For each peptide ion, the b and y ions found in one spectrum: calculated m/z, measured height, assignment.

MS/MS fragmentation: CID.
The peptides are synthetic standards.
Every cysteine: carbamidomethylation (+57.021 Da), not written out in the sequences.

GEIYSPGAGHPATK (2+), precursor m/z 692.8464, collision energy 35
248.16 = 2 <y(2)>
300.16 = 9 <b(3)>
319.20 = 1 <y(3)>
341.19 = 1 <y(7)(2+)>
416.25 = 21 <y(4)>
418.22 = 17 <y(9)(2+)>
461.74 = 9 <y(10)(2+)>
463.22 = 4 <b(4)>
485.22 = 1 <b(10)(2+)>
543.27 = 18 <y(11)(2+)>
550.25 = 13 <b(5)>
553.31 = 2 <y(5)>
569.27 = 1 <b(12)(2+)>
599.81 = 14 <y(12)(2+)>
610.33 = 9 <y(6)>
619.79 = 1 <b(13)(2+)>
647.30 = 5 <b(6)>
664.34 = 2 <y(13)(2+)>
681.37 = 5 <y(7)>
704.33 = 1 <b(7)>
738.39 = 8 <y(8)>
775.36 = 4 <b(8)>
832.38 = 2 <b(9)>
835.44 = 100 <y(9)>
922.47 = 47 <y(10)>
969.44 = 25 <b(10)>
1066.50 = 1 <b(11)>
1085.54 = 15 <y(11)>
1137.53 = 3 <b(12)>
1198.62 = 1 <y(12)>
1238.58 = 3 <b(13)>

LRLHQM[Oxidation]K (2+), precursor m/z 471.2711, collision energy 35
147.11 = 12 <y(1)>
270.19 = 19 <b(2)>
280.14 = 2 <y(4)(2+)>
294.15 = 33 <y(2)>
324.70 = 35 <b(5)(2+)>
336.68 = 58 <y(5)(2+)>
383.28 = 17 <b(3)>
398.22 = 61 <b(6)(2+)>
422.21 = 34 <y(3)>
520.34 = 100 <b(4)>
559.27 = 12 <y(4)>
648.39 = 73 <b(5)>
672.35 = 26 <y(5)>
795.43 = 29 <b(6)>
828.45 = 2 <y(6)>

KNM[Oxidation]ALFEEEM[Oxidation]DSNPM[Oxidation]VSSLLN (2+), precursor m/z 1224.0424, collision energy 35
359.23 = 1 <y(3)>
390.18 = 1 <b(3)>
446.26 = 3 <y(4)>
461.22 = 2 <b(4)>
533.29 = 8 <y(5)>
574.30 = 11 <b(5)>
628.27 = 1 <b(10)(2+)>
632.36 = 7 <y(6)>
721.37 = 13 <b(6)>
729.30 = 1 <b(12)(2+)>
779.40 = 3 <y(7)>
786.32 = 4 <b(13)(2+)>
850.41 = 16 <b(7)>
876.45 = 66 <y(8)>
908.37 = 5 <b(15)(2+)>
957.90 = 20 <b(16)(2+)>
979.46 = 17 <b(8)>
990.49 = 9 <y(9)>
1001.42 = 15 <b(17)(2+)>
1044.93 = 7 <b(18)(2+)>
1077.52 = 8 <y(10)>
1101.47 = 45 <b(19)(2+)>
1108.50 = 20 <b(9)>
1158.02 = 100 <b(20)(2+)>
1192.55 = 67 <y(11)>
1255.53 = 9 <b(10)>
1339.59 = 5 <y(12)>
1370.56 = 20 <b(11)>
1457.59 = 16 <b(12)>
1468.63 = 5 <y(13)>
1571.64 = 91 <b(13)>
1597.67 = 7 <y(14)>
1668.69 = 2 <b(14)>
1726.71 = 7 <y(15)>
1815.72 = 6 <b(15)>
1873.78 = 6 <y(16)>
1914.79 = 25 <b(16)>
1986.87 = 2 <y(17)>

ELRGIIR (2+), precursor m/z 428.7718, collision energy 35
175.12 = 9 <y(1)>
229.66 = 1 <y(4)(2+)>
243.13 = 1 <b(2)>
285.17 = 1 <b(5)(2+)>
288.20 = 5 <y(2)>
307.71 = 2 <y(5)(2+)>
341.72 = 1 <b(6)(2+)>
364.25 = 100 <y(6)(2+)>
399.24 = 3 <b(3)>
401.29 = 2 <y(3)>
456.26 = 1 <b(4)>
458.31 = 10 <y(4)>
569.34 = 3 <b(5)>
614.41 = 1 <y(5)>
682.42 = 13 <b(6)>
727.49 = 1 <y(6)>

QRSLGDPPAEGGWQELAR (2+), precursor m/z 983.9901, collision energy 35
285.17 = 1 <b(2)>
359.24 = 1 <y(3)>
372.20 = 1 <b(3)>
485.28 = 1 <b(4)>
488.28 = 1 <y(4)>
523.26 = 1 <y(9)(2+)>
526.26 = 1 <b(10)(2+)>
542.30 = 1 <b(5)>
583.28 = 1 <b(12)(2+)>
607.30 = 1 <y(11)(2+)>
616.34 = 1 <y(5)>
657.33 = 70 <b(6)>
676.32 = 1 <b(13)(2+)>
740.35 = 1 <b(14)(2+)>
754.38 = 1 <b(7)>
798.39 = 1 <y(15)(2+)>
802.42 = 1 <y(6)>
804.87 = 1 <b(15)(2+)>
851.44 = 1 <b(8)>
859.44 = 1 <y(7)>
861.42 = 1 <b(16)(2+)>
916.46 = 3 <y(8)>
922.47 = 1 <b(9)>
1045.51 = 1 <y(9)>
1051.52 = 1 <b(10)>
1108.54 = 1 <b(11)>
1116.54 = 1 <y(10)>
1165.56 = 1 <b(12)>
1213.60 = 1 <y(11)>
1310.65 = 100 <y(12)>
1351.64 = 1 <b(13)>
1425.68 = 1 <y(13)>
1479.70 = 1 <b(14)>
1482.70 = 1 <y(14)>
1595.78 = 1 <y(15)>
1608.74 = 1 <b(15)>
1682.81 = 1 <y(16)>
1721.82 = 1 <b(16)>
1792.86 = 1 <b(17)>
1838.91 = 1 <y(17)>